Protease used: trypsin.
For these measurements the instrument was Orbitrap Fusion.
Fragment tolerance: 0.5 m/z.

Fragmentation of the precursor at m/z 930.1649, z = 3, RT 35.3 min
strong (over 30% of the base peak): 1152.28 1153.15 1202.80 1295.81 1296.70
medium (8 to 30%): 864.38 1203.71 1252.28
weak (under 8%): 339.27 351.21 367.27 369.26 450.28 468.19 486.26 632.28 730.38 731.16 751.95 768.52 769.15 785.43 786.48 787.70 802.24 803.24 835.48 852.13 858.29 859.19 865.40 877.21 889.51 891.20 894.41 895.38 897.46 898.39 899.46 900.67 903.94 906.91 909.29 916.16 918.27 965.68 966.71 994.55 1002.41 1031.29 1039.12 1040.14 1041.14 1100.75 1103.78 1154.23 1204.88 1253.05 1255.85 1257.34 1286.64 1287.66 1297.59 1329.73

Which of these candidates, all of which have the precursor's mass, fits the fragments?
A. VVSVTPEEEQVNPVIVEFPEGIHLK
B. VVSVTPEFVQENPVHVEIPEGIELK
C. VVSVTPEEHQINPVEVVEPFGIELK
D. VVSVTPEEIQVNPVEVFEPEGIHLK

(B)
Number of matched b and y ions: 7 for A, 18 for B, 10 for C and 9 for D.

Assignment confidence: almost certain, 99%
Fragment matches: b4-H2O at 367.27; b5-H2O at 468.19; b5 at 486.26; y14++ at 787.70; y21+++ at 802.24; y15++ at 852.13; y23+++ at 864.38; y16++ at 916.16; y17++ at 965.68; y18++ at 1039.12; y20++ at 1152.28; y21++ at 1202.80; y22++ at 1252.28; y23-H2O++ at 1286.64; y23++ at 1295.81